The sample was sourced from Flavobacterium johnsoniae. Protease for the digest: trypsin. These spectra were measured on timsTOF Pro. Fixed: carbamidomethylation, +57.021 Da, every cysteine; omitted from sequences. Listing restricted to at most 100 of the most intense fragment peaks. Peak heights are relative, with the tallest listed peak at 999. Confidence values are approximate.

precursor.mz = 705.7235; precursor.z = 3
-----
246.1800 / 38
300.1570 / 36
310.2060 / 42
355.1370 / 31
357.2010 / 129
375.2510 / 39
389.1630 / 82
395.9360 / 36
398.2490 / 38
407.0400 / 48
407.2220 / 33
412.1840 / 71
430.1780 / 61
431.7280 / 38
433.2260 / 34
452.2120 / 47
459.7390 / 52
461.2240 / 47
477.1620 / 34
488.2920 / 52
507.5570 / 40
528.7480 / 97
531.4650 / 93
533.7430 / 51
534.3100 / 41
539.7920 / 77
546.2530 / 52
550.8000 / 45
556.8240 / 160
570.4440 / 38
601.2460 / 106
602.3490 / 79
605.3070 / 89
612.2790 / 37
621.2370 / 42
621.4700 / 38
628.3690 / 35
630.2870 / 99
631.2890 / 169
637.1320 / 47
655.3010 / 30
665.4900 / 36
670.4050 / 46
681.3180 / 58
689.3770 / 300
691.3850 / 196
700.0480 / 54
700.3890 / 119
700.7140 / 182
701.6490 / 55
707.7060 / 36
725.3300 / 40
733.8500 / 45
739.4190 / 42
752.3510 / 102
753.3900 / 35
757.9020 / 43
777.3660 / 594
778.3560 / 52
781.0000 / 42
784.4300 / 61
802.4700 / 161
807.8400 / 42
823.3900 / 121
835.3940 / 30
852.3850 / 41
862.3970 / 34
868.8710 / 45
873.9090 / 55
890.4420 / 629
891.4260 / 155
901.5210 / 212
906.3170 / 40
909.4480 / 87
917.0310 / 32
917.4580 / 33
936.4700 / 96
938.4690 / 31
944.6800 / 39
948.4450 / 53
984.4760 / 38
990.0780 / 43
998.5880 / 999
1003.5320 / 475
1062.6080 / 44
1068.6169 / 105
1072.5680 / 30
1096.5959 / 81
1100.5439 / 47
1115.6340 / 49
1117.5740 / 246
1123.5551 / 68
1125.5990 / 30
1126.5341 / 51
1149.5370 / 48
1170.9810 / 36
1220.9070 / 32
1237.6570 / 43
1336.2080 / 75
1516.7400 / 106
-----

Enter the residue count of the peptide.
18 residues long.

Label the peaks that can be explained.
y2: 246.1800
b3: 430.1780
y10++: 556.8240
y5: 602.3490
b5-H2O: 612.2790
b5: 630.2870
y6: 689.3770
precursor-NH3+++: 700.0480
precursor-NH3+++ 13C: 700.3890
b6: 777.3660
y7: 802.4700
b7: 890.4420
y8: 901.5210
y9: 998.5880
b8: 1003.5320
b9-NH3: 1100.5439
b9: 1117.5740

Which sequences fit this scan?
  HYETVFILNPVLSEVQVK [very high, 99%]

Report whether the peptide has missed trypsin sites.
Zero.

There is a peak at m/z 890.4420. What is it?
m/z 890.4420 is b7: the first 7 residues (HYETVFI), charge 1+.

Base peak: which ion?
That peak, m/z 998.5880, is y9: the last 9 residues (PVLSEVQVK), charge 1+.